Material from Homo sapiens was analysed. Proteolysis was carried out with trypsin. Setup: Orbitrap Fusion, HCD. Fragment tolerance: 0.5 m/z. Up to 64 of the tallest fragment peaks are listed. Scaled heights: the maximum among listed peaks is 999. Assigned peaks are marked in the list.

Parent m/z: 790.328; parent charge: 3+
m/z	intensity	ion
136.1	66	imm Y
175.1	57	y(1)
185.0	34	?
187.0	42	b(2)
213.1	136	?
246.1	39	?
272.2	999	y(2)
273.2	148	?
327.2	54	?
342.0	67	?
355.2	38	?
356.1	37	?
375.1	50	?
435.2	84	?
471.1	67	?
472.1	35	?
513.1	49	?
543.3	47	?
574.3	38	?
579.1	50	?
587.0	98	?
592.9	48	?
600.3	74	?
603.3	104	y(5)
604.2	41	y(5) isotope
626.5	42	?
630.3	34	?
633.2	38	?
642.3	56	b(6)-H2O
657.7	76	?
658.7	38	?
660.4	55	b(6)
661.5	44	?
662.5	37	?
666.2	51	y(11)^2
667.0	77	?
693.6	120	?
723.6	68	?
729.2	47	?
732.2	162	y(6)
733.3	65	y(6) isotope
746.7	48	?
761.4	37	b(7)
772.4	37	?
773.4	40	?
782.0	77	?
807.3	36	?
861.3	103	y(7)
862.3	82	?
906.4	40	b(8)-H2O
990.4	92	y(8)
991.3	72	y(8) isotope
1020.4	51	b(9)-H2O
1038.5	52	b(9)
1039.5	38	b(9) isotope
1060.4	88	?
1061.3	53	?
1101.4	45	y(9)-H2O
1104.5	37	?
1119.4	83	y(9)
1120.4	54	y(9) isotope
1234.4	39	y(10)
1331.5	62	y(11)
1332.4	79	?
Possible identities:
#1 VSVC(pam)AETYNPDEEEEDTDPR (moderate)